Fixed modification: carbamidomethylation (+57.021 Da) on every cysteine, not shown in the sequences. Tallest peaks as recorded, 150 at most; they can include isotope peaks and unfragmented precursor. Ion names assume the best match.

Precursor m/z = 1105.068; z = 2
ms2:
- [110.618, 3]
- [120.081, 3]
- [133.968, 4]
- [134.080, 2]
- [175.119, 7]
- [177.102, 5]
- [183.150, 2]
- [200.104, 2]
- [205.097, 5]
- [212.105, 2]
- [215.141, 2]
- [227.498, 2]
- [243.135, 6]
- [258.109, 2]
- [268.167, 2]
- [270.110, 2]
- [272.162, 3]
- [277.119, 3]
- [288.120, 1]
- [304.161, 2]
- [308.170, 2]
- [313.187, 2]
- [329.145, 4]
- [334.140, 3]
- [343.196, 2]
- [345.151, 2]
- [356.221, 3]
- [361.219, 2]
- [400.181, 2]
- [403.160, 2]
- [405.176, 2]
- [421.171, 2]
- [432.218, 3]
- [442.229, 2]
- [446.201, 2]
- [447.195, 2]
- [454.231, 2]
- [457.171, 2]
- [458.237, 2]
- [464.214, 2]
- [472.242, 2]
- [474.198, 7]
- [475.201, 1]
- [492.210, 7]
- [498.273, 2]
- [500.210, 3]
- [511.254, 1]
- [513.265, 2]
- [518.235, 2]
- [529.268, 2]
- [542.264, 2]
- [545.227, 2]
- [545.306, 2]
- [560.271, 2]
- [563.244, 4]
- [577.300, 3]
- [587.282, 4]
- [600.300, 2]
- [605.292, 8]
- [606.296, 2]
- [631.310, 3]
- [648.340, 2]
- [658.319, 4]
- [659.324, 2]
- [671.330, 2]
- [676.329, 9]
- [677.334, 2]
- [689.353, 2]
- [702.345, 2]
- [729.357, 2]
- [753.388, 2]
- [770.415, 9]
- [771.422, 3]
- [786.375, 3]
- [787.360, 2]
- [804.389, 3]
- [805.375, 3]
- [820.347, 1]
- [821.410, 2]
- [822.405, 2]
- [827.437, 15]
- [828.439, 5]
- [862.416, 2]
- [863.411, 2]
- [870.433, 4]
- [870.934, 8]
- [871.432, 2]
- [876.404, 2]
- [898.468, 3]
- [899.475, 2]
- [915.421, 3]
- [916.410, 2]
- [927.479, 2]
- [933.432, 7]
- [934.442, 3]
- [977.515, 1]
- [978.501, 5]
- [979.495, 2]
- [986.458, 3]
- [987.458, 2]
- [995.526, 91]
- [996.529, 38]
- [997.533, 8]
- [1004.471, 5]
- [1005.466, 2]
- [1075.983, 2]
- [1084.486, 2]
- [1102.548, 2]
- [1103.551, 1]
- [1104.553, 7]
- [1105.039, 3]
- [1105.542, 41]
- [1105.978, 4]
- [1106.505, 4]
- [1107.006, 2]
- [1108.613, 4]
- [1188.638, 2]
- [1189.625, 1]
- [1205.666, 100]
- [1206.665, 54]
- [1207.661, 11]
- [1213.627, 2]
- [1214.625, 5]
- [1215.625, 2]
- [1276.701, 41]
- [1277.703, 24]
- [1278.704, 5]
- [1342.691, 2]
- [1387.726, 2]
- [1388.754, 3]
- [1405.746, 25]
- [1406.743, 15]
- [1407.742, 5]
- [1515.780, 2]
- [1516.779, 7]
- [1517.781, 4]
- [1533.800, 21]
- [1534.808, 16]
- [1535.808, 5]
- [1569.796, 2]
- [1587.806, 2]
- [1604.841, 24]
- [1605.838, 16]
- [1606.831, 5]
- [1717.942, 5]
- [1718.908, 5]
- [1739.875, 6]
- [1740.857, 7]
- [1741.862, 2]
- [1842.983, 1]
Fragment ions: y_1 at 175.119, y_2 at 304.161, y_3 at 432.218, y_4 at 545.306, y_7 at 770.415, y_8 at 827.437, y_9 at 898.468, y_10 at 995.526, y_11 at 1108.613, y_12 at 1205.666, y_13 at 1276.701, y_14 at 1405.746, y_15 at 1533.800, y_16 at 1604.841, b_2 at 205.097, b_3 at 334.140, b_4 at 421.171, b_5 at 492.210, b_6 at 605.292, b_7 at 676.329, b_8 at 804.389, b_9 at 933.432, b_10 at 1004.471, y_7-NH3 at 753.388, y_10-H2O at 977.515, y_10-NH3 at 978.501, y_12-NH3 at 1188.638, y_14-H2O at 1387.726, y_15-H2O at 1515.780, y_15-NH3 at 1516.779, y_16-NH3 at 1587.806, b_4-H2O at 403.160, b_5-H2O at 474.198, b_6-H2O at 587.282, b_7-H2O at 658.319, b_8-H2O at 786.375, b_8-NH3 at 787.360, b_9-H2O at 915.421, b_9-NH3 at 916.410, b_10-H2O at 986.458, b_11-NH3 at 1084.486, a_2 at 177.102, a_5 at 464.214, a_6 at 577.300, a_7 at 648.340, AQ internal at 200.104, GPG internal at 212.105, QE internal at 258.109, ESA-H2O internal at 270.110, SAL internal at 272.162, FE internal at 277.119, ESA internal at 288.120, LAQ internal at 313.187, AQE internal at 329.145, SALA internal at 343.196, AQEA internal at 400.181, LAQE internal at 442.229, imm(F) at 120.081, b_5-H2O 13C at 475.201, b_6 13C at 606.296, b_7-H2O 13C at 659.324, b_7 13C at 677.334, y_7 13C at 771.422, y_8 13C at 828.439, y_9 13C at 899.475, b_9 13C at 934.442, b_10-H2O 13C at 987.458, y_10 13C at 996.529, y_10 13C2 at 997.533, b_10 13C at 1005.466, y_12 13C at 1206.665, y_12 13C2 at 1207.661, y_13 13C at 1277.703, y_13 13C2 at 1278.704, y_14 13C at 1406.743, y_14 13C2 at 1407.742, y_15-NH3 13C at 1517.781, y_15 13C at 1534.808, y_15 13C2 at 1535.808, y_16 13C at 1605.838, y_16 13C2 at 1606.831
Proposed sequence: GFESALAQEAPIPAGPGALQER (99%)
Modified residues: none; Matched intensity: 77%; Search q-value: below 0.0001; From protein: Envoplakin (EVPL, E1B9N6); Organism: Bos taurus; Stretches of unproven order: G1-F2, P16-A18

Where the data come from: The material is from Bos taurus. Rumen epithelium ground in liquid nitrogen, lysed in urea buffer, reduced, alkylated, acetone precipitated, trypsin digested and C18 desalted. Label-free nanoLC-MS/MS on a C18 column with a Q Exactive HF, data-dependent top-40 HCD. Sample conditions: strain: Holstein; material: rumen epithelium. Proteolytic enzyme: trypsin. Fragmentation was carried out by HCD, with Q Exactive HF as the instrument.